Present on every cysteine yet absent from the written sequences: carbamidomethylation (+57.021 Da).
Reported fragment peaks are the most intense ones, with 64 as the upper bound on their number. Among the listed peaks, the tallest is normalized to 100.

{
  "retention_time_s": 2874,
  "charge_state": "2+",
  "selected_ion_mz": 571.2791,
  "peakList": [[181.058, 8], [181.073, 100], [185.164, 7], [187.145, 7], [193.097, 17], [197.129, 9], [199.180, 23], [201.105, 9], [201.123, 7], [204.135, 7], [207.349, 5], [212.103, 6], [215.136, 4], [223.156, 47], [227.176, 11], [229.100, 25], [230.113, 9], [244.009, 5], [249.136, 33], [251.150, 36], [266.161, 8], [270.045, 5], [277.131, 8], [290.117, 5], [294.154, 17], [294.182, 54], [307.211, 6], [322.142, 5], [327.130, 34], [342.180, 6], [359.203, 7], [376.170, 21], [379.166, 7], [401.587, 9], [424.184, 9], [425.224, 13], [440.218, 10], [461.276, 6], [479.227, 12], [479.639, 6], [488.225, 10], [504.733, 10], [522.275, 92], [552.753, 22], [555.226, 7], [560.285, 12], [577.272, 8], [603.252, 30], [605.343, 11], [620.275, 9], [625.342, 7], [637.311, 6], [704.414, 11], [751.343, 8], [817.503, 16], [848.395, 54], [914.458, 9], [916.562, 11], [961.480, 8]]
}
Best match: [+43.0058]-HLPNDPMFK (90%)
Error: +4.4 ppm
Matched intensity: 54%
Backbone bonds with an ion: 7 of 8
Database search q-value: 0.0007
Source protein: Citrate synthase, mitochondrial (CS, O75390)
Residues: 367-375
Species: Homo sapiens
Precursor neutral mass: 1140.544 Da
Order taken from the database: F8-K9
Fragment assignments:
181.073: b1+
201.105: internal-PM-CO
212.103: internal-PN
229.100: internal-PM
266.161: a2+
294.154: b2+
294.182: y2+
327.130: internal-PND
376.170: y6++
424.184: internal-PNDP
425.224: y3+
488.225: b4-NH3+
522.275: y4+
555.226: internal-PNDPM
603.252: b5-NH3+
620.275: b5+
637.311: y5+
751.343: y6+
848.395: y7+
961.480: y8+

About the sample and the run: Organism(s): Homo sapiens. Experimental condition: strain: HEK293 stably expressing dCas9BAP and BirA; material: crosslinked chromatin; treatment: no guide (dCas9 alone); extract: streptavidin pull-down of biotinylated dCas9 (CAPTURE). The peptides come from proteins digested with trypsin. Mass spectrometer: Q Exactive. Fragmentation method: HCD.